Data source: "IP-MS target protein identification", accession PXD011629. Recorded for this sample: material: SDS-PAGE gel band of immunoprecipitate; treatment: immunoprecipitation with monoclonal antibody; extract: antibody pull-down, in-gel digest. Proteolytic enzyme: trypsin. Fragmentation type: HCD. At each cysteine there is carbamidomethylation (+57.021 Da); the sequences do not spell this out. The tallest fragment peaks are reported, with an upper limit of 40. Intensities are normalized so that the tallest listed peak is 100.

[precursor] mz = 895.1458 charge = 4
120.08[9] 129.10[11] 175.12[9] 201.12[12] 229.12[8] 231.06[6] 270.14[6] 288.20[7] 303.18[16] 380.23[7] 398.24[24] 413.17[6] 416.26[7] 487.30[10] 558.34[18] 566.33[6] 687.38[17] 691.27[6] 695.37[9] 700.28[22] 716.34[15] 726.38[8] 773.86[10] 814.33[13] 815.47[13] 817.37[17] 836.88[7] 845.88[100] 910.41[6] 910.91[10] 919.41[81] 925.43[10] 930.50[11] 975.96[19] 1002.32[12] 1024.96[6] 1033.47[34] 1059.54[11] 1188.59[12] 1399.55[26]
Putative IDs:
- KPATPAEDDEDDDIDLFGSDNEEEDKEAAQLR, 99%
Modified residues: none | Elemental formula: C147H225N39O65 | Precursor mass error: +1.2 ppm | Intensity explained: 93% | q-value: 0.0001 | Source protein: Elongation factor 1-delta (EEF1D, P29692) | Residues: 144-175 | Measured neutral mass: 3576.554 Da | Stretches of unproven order: K1-T4, P5-A6, E10-D13, N21-E22
Peak assignments: imm. F 120.08; y1 175.12; internal DI-28 201.12; internal DI 229.12; internal DD 231.06; internal PAT 270.14; y2 288.20; b4-18 380.23; b4 398.24; internal PAED 413.17; y3 416.26; y4 487.30; y5 558.34; b6 566.33; y6 687.38; b13-18^2 691.27; b7 695.37; b13^2 700.28; y12^2 716.34; y13^2 773.86; b15^2 814.33; y7 815.47; y14^2 817.37; y15-18^2 836.88; y15^2 845.88; y16-18^2 910.41; y16-17^2 910.91; y16^2 919.41; b9 925.43; y8 930.50; y17^2 975.96; y18-17^2 1024.96; y18^2 1033.47; y9 1059.54; y10 1188.59; b13 1399.55